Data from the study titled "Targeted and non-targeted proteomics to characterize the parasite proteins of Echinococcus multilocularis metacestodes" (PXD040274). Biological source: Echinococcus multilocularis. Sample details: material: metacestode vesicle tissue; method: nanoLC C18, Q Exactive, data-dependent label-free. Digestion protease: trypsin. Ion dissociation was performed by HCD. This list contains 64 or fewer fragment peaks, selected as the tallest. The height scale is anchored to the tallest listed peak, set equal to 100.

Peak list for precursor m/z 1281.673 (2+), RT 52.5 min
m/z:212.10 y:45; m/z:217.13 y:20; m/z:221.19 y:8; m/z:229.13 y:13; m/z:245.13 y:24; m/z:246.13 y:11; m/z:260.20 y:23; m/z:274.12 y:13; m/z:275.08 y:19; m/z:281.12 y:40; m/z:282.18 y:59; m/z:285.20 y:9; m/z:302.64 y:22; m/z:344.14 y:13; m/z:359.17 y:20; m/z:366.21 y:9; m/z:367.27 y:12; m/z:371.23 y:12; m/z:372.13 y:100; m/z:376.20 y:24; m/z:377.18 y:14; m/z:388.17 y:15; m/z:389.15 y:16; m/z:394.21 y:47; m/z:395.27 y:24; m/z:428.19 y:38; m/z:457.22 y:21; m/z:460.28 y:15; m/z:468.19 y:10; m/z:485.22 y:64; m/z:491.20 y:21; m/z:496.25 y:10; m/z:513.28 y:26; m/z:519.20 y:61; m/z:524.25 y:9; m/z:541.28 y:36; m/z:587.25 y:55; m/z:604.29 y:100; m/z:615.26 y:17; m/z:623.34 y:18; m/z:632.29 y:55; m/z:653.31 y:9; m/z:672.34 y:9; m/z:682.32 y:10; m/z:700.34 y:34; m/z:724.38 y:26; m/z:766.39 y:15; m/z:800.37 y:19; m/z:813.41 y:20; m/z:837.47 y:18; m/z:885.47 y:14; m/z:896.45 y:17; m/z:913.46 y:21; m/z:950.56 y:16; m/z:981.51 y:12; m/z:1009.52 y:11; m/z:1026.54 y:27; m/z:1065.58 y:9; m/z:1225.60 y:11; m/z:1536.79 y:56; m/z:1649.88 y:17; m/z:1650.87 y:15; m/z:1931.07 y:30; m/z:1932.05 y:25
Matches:
1. FPNC[Carbamidomethyl]LPAILPTLC[Carbamidomethyl]DILTYAELK, 99%
Monoisotopic mass: 2561.3274 Da; Intensity explained: 62%; Backbone bonds with an ion: 15 of 21; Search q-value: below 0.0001; Species: Echinococcus multilocularis; Residues the ladder does not order: F1-P2, P6-A7, P10-L12, A19-E20, L21-K22
Labelled peaks:
m/z:212.10 y:45 ion:n/a; m/z:217.13 y:20 ion:a2; m/z:221.19 y:8 ion:n/a; m/z:229.13 y:13 ion:n/a; m/z:245.13 y:24 ion:b2; m/z:246.13 y:11 ion:n/a; m/z:260.20 y:23 ion:y2; m/z:274.12 y:13 ion:n/a; m/z:275.08 y:19 ion:n/a; m/z:281.12 y:40 ion:n/a; m/z:282.18 y:59 ion:internal-LPA; m/z:285.20 y:9 ion:n/a; m/z:302.64 y:22 ion:n/a; m/z:344.14 y:13 ion:n/a; m/z:359.17 y:20 ion:b3; m/z:366.21 y:9 ion:n/a; m/z:367.27 y:12 ion:n/a; m/z:371.23 y:12 ion:y3-H2O; m/z:372.13 y:100 ion:internal-PNC[Carbamidomethyl]; m/z:376.20 y:24 ion:n/a; m/z:377.18 y:14 ion:n/a; m/z:388.17 y:15 ion:internal-NC[Carbamidomethyl]L; m/z:389.15 y:16 ion:n/a; m/z:394.21 y:47 ion:n/a; m/z:395.27 y:24 ion:internal-LPAI; m/z:428.19 y:38 ion:n/a; m/z:457.22 y:21 ion:n/a; m/z:460.28 y:15 ion:y4; m/z:468.19 y:10 ion:n/a; m/z:485.22 y:64 ion:internal-PNC[Carbamidomethyl]L; m/z:491.20 y:21 ion:n/a; m/z:496.25 y:10 ion:n/a; m/z:513.28 y:26 ion:n/a; m/z:519.20 y:61 ion:b4; m/z:524.25 y:9 ion:n/a; m/z:541.28 y:36 ion:n/a; m/z:587.25 y:55 ion:internal-PTLC[Carbamidomethyl]D; m/z:604.29 y:100 ion:a5; m/z:615.26 y:17 ion:b5-NH3; m/z:623.34 y:18 ion:y5; m/z:632.29 y:55 ion:b5; m/z:653.31 y:9 ion:internal-PNC[Carbamidomethyl]LPA; m/z:672.34 y:9 ion:n/a; m/z:682.32 y:10 ion:n/a; m/z:700.34 y:34 ion:internal-PTLC[Carbamidomethyl]DI; m/z:724.38 y:26 ion:y6; m/z:766.39 y:15 ion:n/a; m/z:800.37 y:19 ion:b7; m/z:813.41 y:20 ion:n/a; m/z:837.47 y:18 ion:y7; m/z:885.47 y:14 ion:a8; m/z:896.45 y:17 ion:n/a; m/z:913.46 y:21 ion:b8; m/z:950.56 y:16 ion:y8; m/z:981.51 y:12 ion:n/a; m/z:1009.52 y:11 ion:b9-NH3; m/z:1026.54 y:27 ion:b9; m/z:1065.58 y:9 ion:y9; m/z:1225.60 y:11 ion:y10; m/z:1536.79 y:56 ion:y13; m/z:1649.88 y:17 ion:y14; m/z:1650.87 y:15 ion:n/a; m/z:1931.07 y:30 ion:y17; m/z:1932.05 y:25 ion:n/a